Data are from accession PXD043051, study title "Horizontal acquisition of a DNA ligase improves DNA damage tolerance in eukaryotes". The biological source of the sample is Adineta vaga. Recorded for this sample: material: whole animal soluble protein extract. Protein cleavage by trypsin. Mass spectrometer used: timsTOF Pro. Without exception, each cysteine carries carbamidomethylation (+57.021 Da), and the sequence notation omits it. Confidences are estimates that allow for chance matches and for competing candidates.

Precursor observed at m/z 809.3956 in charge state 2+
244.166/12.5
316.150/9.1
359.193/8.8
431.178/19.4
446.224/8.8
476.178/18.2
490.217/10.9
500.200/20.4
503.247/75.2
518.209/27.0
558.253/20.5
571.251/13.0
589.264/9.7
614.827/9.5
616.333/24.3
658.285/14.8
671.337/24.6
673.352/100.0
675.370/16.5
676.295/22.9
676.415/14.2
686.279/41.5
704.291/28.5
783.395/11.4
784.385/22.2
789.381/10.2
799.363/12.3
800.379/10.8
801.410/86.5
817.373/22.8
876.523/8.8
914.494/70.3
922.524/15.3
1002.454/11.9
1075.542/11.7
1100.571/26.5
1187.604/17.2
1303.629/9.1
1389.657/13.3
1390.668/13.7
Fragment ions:
673.35 y7
801.41 y8
503.25 y5
914.49 y9
686.28 b6-H2O
704.29 b6
518.21 b5
1100.57 y10
616.33 y6
676.30 a6
817.37 b7
784.39 y8-NH3
500.20 b5-H2O
431.18 b4
476.18 internal-SDSW
1187.60 y11
1390.67 y13 13C
1389.66 y13
244.17 y2
799.36 b7-H2O
1002.45 b9
783.40 y8-H2O
490.22 a5
800.38 p-H2O²⁺
789.38 a7
316.15 b3
446.22 y4
359.19 y3
Shortlist:
* DISDSWLQGIGSDPK - very strong
Modifications: none
Calculated mass: 1616.7682 Da
Mass error: +5.2 ppm
Matched intensity: 82%
Bond coverage: 12 of 14